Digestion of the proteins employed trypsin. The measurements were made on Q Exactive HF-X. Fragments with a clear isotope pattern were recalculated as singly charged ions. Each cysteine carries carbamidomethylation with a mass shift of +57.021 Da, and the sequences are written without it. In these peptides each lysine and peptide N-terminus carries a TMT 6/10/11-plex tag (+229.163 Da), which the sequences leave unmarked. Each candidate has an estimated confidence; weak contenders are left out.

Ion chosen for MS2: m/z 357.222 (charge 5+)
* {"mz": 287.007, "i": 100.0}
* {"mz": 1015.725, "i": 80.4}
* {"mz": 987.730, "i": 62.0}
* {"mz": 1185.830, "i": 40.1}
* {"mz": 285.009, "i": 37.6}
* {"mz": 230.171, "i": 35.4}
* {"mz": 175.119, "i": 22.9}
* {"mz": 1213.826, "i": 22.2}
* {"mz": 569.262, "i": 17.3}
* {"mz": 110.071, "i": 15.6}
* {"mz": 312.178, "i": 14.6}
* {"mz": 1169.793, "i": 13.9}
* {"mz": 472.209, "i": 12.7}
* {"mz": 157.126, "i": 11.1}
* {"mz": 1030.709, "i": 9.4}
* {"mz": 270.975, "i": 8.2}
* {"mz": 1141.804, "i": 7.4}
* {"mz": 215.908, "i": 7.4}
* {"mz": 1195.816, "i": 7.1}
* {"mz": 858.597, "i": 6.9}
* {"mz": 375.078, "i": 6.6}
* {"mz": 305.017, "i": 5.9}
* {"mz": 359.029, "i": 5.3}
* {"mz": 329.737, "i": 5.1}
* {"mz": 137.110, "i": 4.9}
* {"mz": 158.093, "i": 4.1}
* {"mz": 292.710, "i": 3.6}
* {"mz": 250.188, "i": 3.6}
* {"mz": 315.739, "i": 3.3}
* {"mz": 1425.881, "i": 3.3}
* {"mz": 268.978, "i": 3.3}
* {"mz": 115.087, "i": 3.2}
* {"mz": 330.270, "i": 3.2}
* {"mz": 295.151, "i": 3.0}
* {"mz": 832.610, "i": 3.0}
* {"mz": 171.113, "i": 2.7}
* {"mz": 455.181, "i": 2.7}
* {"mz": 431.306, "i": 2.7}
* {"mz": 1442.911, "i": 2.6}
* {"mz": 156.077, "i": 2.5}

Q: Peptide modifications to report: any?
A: No reportable modification.

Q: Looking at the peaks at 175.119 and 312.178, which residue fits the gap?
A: Spacing 137.059 -> histidine (H), residue mass 137.059.

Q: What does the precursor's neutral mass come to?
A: The m/z less the proton mass (1.00728), all multiplied by 5, is 1781.074 Da.

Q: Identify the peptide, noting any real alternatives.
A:
- AKKPTPCHR (prob. 99%)

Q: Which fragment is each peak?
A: 110.07 [imm. H], 158.09 [y(1)-NH3], 175.12 [y(1)], 230.17 [intact tag], 295.15 [y(2)-NH3], 312.18 [y(2)], 329.74 [b(2)^2+], 455.18 [y(3)-NH3], 472.21 [y(3)], 569.26 [y(4)], 987.73 [a(3)], 1015.73 [b(3)], 1185.83 [a(5)], 1195.82 [b(5)-H2O], 1213.83 [b(5)]

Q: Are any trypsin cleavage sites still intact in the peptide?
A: Yes, 1: after K2.

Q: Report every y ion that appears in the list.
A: y1, y2, y3 and y4.

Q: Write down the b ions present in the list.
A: b2, b3 and b5.

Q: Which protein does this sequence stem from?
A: Protein disulfide isomerase CRELD2 (CRELD2, Q6UXH1), residues 25 to 33.